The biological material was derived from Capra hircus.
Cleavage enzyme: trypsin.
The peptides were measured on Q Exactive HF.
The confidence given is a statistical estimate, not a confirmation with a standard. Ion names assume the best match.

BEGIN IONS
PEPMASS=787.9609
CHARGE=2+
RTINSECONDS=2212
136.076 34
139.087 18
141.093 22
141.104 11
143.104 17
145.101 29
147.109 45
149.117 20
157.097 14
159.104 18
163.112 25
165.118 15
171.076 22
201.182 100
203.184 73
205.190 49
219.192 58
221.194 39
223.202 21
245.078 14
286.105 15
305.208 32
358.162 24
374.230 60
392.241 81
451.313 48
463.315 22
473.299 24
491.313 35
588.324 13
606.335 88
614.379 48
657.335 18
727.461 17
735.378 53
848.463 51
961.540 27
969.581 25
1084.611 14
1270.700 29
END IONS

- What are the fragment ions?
  y1 +K(+304.21) 451.313; y2 +Y 614.379; y3 +I 727.461; y5 +EL 969.581; y6 +N(+0.98) 1084.611; b1 +(+304.21)-S 392.241; b2 +V 491.313; b3 +N(+0.98) 606.335; b4 +E 735.378; b5 +L 848.463; b6 +I 961.540; b2-H2O 473.299; b3-H2O 588.324; a2 463.315; imm. Y 136.076; intact tag 305.208

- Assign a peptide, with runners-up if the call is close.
  (+304.21)-SVN(+0.98)ELIYK(+304.21)
Conf.: 0.99

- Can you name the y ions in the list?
  y1, y2, y3, y5 and y6.

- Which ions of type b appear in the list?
  b1, b2, b3, b4, b5 and b6.

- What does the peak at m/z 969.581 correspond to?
  Peak at m/z 969.581, assigned y5: the last 5 residues (ELIYK), charge 1+.